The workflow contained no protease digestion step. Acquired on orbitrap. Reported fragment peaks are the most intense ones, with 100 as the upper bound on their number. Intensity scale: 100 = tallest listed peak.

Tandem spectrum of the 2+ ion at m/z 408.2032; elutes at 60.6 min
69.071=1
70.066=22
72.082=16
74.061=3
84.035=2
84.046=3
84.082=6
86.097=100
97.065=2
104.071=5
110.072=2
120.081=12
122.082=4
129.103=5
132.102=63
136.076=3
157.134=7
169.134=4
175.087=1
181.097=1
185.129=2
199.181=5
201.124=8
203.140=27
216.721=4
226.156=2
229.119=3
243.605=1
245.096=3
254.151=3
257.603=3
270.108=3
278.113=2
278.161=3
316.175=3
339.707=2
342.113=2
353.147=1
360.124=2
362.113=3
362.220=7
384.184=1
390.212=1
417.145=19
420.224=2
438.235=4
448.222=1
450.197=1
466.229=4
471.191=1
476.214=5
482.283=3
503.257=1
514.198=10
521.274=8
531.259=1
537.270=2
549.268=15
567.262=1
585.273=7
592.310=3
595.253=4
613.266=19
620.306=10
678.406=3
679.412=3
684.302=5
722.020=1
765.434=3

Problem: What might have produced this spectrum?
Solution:
1) M[Oxidation]PDGPVAL [secure]

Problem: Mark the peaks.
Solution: 86.097 (L/I immonium), 132.102 (y1), 203.140 (y2), 70.066 (P immonium), 613.266 (b6), 417.145 (b4), 72.082 (V immonium), 549.268 (b6-CH4SO), 620.306 (b7-CH4SO), 514.198 (b5), 585.273 (a6), 684.302 (b7), 466.229 (int. PDGPV), 595.253 (b6-H2O), 270.108 (int. PDG), 245.096 (b2), 254.151 (int. GPV), 342.113 (b3-H2O), 185.129 (y2-H2O), 360.124 (b3), 537.270 (int. PDGPVA), 181.097 (b2-CH4SO), 353.147 (b4-CH4SO), 450.197 (b5-CH4SO)

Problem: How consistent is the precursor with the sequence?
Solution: The deviation from the calculated m/z of 408.2020 is +2.9 ppm.